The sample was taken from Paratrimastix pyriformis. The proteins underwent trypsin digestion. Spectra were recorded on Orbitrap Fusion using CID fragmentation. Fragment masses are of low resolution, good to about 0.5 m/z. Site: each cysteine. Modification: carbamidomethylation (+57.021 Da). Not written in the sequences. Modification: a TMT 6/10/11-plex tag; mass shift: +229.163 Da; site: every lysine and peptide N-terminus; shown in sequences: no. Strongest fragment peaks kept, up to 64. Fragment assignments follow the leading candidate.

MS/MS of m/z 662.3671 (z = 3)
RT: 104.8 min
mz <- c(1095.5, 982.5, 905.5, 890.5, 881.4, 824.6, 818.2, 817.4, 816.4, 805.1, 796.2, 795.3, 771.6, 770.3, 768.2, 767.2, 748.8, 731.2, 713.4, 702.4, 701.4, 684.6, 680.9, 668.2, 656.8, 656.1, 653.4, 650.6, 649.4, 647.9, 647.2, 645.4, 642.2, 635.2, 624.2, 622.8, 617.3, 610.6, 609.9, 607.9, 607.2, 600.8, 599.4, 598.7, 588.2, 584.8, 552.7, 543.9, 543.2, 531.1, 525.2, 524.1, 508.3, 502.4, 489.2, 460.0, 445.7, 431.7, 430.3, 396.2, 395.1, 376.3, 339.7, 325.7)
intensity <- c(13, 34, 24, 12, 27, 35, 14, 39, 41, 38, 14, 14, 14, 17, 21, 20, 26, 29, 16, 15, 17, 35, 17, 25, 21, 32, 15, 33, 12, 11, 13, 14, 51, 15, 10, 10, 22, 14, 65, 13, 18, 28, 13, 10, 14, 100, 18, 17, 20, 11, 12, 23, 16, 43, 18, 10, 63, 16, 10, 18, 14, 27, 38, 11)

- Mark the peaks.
  y4 at 508.3; y5 +C at 668.2; y6 +V at 767.2; y7 +N at 881.4; y8 +T at 982.5; y9 +L at 1095.5; b3++ +RYE at 339.7; b4++ +I at 396.2; b5 +V at 890.5; b5++ at 445.7; b6++ +L at 502.4; b8++ +TN at 609.9; b11++ +VCG at 768.2; b12++ +L at 824.6

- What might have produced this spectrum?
  RYEIVLTNVCGLYR (very strong, 99%)